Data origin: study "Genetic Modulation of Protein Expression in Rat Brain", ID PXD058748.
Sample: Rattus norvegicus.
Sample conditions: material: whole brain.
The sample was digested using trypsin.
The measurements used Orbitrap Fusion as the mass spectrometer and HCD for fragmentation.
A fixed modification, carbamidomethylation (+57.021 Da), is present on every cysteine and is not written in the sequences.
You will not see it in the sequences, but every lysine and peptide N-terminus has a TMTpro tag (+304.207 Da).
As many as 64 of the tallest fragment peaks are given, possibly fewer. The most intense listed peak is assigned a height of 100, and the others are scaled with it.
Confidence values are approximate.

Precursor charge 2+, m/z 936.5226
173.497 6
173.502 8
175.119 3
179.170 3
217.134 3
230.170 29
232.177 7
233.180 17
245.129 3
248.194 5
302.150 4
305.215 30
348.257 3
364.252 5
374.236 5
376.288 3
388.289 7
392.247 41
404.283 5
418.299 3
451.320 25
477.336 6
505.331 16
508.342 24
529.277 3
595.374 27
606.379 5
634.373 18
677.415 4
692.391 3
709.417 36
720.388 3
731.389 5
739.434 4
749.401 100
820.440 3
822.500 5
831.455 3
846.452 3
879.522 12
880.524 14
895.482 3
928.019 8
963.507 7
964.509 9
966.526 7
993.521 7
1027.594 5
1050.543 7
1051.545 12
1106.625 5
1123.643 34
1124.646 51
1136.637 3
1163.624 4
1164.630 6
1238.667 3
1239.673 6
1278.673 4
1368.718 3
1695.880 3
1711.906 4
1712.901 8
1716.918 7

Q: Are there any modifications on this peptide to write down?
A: Negative.

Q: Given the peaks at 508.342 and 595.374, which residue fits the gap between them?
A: Peak-to-peak difference 87.032; matches serine (S), residue mass 87.032.

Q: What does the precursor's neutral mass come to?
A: 1871.031 Da, obtained as 2 × (m/z − 1.00728).

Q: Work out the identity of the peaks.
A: [(451.320, "y1 +K"), (508.342, "y2 +G"), (595.374, "y3 +S"), (709.417, "y4 +N"), (822.500, "y5 +I"), (879.522, "y6 +G"), (1123.643, "y8 +PF"), (1238.667, "y9 +D"), (392.247, "b1 +S"), (505.331, "b2 +L"), (634.373, "b3 +E"), (749.401, "b4 +D"), (846.452, "b5 +P"), (993.521, "b6 +F"), (1050.543, "b7 +G"), (1163.624, "b8 +I"), (692.391, "y4-NH3"), (1106.625, "y8-NH3"), (731.389, "b4-H2O"), (364.252, "a1"), (477.336, "a2"), (606.379, "a3"), (217.134, "internal-PF-CO"), (245.129, "internal-PF"), (302.150, "internal-PFG"), (529.277, "internal-PFGIN"), (305.215, "whole tag")]

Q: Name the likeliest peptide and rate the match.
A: SLEDPFGINSGK (prob. 99%)